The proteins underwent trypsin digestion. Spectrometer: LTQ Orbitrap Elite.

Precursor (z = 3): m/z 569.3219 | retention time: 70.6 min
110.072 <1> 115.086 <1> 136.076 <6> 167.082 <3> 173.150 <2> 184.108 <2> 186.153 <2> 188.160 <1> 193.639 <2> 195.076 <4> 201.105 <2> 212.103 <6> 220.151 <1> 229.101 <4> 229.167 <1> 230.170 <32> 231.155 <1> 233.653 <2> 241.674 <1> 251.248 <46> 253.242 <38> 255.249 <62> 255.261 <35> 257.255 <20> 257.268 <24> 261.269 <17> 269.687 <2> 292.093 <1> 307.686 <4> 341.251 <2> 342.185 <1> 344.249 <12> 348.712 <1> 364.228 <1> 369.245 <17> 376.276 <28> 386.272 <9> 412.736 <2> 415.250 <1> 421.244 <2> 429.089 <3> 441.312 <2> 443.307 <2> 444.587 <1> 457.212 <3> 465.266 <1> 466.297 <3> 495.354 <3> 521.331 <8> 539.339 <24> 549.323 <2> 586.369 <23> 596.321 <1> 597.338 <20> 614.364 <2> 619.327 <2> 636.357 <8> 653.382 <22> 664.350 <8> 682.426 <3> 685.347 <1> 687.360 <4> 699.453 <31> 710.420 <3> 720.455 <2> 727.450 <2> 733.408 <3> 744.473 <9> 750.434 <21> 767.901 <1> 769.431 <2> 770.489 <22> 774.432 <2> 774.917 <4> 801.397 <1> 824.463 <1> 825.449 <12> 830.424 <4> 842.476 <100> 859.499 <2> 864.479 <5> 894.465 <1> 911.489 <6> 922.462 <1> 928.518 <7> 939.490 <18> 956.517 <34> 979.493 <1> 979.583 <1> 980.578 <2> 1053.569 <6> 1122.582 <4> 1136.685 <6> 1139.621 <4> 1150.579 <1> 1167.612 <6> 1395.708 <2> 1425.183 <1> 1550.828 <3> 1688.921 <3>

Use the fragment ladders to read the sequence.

A precursor at m/z 569.3219 with charge 3+ means a neutral mass of 1704.944 Da.

Reading from the C-terminal end, the y series starts at water plus a proton (19.018):
y1 376.276: +357.258 = K(+229.16)
y2 539.339: +163.063 = Y
y3 653.382: +114.043 = N
y4 750.434: +97.052 = P
y5 864.479: +114.045 = N
Mass difference, last y ion to MH+: 841.47 = a gap that this step does not resolve

From a start of one proton (1.007), the b ions read from the N-terminal end:
b1 386.272: +385.265 = R with the terminal +229.16
b3 614.364: +228.092 = a gap that fits D + L/I, or E + V, or M + P, or N + N (order open)
b4 727.450: +113.086 = L/I
b5 842.476: +115.026 = D
b6 956.517: +114.041 = N
b7 1053.569: +97.052 = P
b8 1167.612: +114.043 = N
Interval from the last b ion to the full peptide (MH+ less H2O): 520.33 = a gap that fits K(+229.16) + Y (order open)

Reading, N- to C-terminus: (+229.16)-R<gap 228.092>LDNPNYK(+229.16) (unresolved stretches are given as masses). Any L could be I.

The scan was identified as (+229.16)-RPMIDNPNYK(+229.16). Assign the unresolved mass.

Gap 228.092 -> PM (228.093)
The peptide's calculated mass is 1704.939 Da.

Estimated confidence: near certain, 99%
Annotated peaks: 136.08 imm Y | 184.11 NP-CO internal | 193.64 b1 2+ | 201.11 PM-CO internal | 212.10 NP internal | 229.10 PM internal | 230.17 cleaved tag | 233.65 b2-NH3 2+ | 307.69 b3 2+ | 342.19 PMI internal | 364.23 b4 2+ | 376.28 y1 | 386.27 b1 | 412.74 b5-H2O 2+ | 457.21 PMID internal | 466.30 b2-NH3 | 521.33 y2-H2O | 539.34 y2 | 586.37 a3 | 597.34 b3-NH3 | 614.36 b3 | 636.36 y3-NH3 | 653.38 y3 | 699.45 a4 | 710.42 b4-NH3 | 727.45 b4 | 733.41 y4-NH3 | 750.43 y4 | 824.46 b5-H2O | 825.45 b5-NH3 | 842.48 b5 | 864.48 y5 | 928.52 a6 | 939.49 b6-NH3 | 956.52 b6 | 1053.57 b7 | 1139.62 a8 | 1150.58 b8-NH3 | 1167.61 b8